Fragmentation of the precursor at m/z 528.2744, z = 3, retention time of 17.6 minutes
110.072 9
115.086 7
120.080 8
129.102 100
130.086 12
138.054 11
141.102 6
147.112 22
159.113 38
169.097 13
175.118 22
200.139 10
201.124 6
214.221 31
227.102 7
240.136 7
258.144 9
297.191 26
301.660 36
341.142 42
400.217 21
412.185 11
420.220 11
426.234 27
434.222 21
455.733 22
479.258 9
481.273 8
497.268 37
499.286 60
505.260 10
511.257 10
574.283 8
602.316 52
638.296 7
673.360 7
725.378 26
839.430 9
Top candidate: AAKEVPENAAPAKEAS - 99%
Calculated monoisotopic mass: 1581.7999 Da
Share of listed intensity explained: 54%
Bond coverage: 8 of 15
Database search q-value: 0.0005
From protein: H15 domain-containing protein (DPMN_015106, A0A9D4S571)
Protein's organism: Dreissena polymorpha
Precursor neutral mass: 1581.801 Da
Annotated peaks:
115.09	a2
240.14	internal AAP
297.19	internal PAK
301.66	y6++
341.14	internal PEN
400.22	b4
420.22	b8++
426.23	internal PAKE
434.22	y4
455.73	b9++
481.27	b5-H2O
497.27	internal PAKEA
499.29	b5
505.26	y5
602.32	y6
725.38	b7
839.43	b8

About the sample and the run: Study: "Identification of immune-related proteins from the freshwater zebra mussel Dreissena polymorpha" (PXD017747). Sample: Dreissena polymorpha. Proteins were subjected to digestion with trypsin. Acquisition instrument: Q Exactive HF.